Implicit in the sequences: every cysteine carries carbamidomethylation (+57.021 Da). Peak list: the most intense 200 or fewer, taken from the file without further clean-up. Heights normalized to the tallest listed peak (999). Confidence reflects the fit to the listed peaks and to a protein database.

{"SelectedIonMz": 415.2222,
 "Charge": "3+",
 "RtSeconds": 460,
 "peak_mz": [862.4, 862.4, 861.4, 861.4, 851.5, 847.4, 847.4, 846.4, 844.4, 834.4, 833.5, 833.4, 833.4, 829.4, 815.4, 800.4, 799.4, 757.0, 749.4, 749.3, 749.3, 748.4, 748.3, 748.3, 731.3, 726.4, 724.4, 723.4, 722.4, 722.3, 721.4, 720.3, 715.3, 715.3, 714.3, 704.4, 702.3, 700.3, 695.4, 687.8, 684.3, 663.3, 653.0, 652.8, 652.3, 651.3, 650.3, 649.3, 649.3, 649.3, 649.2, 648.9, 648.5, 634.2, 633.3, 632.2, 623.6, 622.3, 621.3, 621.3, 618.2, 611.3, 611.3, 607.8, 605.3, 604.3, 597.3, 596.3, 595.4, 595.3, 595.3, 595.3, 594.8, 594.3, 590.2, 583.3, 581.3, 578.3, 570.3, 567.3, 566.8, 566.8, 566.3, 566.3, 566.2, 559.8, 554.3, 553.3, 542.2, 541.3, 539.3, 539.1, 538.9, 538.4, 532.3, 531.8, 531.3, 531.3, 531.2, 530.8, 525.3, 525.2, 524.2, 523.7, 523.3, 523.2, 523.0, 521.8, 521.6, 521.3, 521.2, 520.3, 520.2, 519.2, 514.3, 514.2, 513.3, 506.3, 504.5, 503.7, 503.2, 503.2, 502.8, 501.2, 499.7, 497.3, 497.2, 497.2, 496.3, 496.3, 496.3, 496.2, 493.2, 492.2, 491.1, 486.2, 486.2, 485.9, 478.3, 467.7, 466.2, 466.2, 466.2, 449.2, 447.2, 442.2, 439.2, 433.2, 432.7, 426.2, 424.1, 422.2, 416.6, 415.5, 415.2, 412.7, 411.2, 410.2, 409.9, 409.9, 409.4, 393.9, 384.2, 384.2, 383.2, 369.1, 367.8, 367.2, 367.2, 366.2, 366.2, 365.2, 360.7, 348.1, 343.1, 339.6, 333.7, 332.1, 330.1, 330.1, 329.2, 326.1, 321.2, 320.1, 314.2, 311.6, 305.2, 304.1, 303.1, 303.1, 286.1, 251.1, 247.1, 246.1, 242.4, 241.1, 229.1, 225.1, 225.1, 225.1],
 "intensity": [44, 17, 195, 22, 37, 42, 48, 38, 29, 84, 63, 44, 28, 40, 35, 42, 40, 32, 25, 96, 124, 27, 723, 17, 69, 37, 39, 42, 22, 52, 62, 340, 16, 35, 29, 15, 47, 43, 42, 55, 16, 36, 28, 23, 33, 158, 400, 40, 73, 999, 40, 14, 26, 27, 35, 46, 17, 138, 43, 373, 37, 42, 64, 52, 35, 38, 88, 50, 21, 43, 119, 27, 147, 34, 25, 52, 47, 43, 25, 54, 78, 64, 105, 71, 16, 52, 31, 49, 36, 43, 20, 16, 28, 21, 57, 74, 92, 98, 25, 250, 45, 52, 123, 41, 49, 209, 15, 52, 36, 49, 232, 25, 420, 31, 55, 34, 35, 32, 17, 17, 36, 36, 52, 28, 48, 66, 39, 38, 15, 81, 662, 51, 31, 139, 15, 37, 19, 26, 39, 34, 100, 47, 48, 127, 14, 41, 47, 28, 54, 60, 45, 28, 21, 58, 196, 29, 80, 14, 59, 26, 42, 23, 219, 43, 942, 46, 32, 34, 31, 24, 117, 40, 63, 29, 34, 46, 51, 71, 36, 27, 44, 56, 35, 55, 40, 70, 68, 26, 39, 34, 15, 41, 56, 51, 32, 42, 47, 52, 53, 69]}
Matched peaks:
mz,ion
246.1,y2
383.2,y3
496.3,y4
595.3,y5
320.1,b2
449.2,b3
520.2,b4
649.3,b5
748.3,b6
861.4,b7
492.2,a4
384.2,y3 M+1
862.4,b7 M+1
Potential peptides:
* YREAEVIHAR, 0.99
Modifications: none
Molecular formula: C54H86N18O16
Calculated monoisotopic mass: 1242.6469 Da
Precursor mass error: -1.7 ppm
Explained intensity: 31%
Bond coverage: 7 of 9
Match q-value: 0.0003
Measured neutral mass: 1242.645 Da
Order taken from the database: Y1-R2, A9-R10

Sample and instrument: Origin (species): Euglena gracilis. Sample conditions: strain: NIES-48; material: cells; treatment: aerobic; medium: nitrogen-free modified Cramer-Myers medium pH 3.5; extract: K-epsilon-GG ubiquitin remnant peptide enrichment; method: timsTOF HT, 60 min gradient, DDA. Protease for the digest: trypsin. Fragment tolerance: 0.5 m/z.